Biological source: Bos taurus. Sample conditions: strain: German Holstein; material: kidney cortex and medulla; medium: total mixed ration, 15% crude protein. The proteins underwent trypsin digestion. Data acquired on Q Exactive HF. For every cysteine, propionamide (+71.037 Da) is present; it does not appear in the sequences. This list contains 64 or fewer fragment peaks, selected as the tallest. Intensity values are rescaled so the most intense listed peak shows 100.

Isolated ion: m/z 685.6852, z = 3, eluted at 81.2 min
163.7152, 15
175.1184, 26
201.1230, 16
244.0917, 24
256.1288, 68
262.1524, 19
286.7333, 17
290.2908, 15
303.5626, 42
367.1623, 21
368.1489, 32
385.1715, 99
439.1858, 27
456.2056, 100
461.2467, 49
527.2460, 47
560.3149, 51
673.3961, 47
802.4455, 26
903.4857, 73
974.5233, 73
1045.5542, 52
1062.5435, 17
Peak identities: y1+ +R at 175.12; y2+ +S at 262.15; y4+ +QA at 461.25; y5+ +V at 560.31; y6+ +L at 673.40; y7+ +E at 802.45; y8+ +T at 903.49; y9+ +A at 974.52; y10+ +A at 1045.55; b2+ +(fo)-LN at 256.13; b3+ +E at 385.17; b4+ +A at 456.21; b5+ +A at 527.25; b3-H2O+ at 367.16; b3-NH3+ at 368.15; b4-NH3+ at 439.19; internal NE at 244.09
Sequence: (fo)-LNEAAAGLNQAATELVQASR
Confidence: probable, 90%
Precursor mass error: -2.7 ppm
Bonds covered: 13 of 19
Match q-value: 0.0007
Organism: Bos taurus
Residues the ladder does not order: L1-N2, A6-Q10, Q17-A18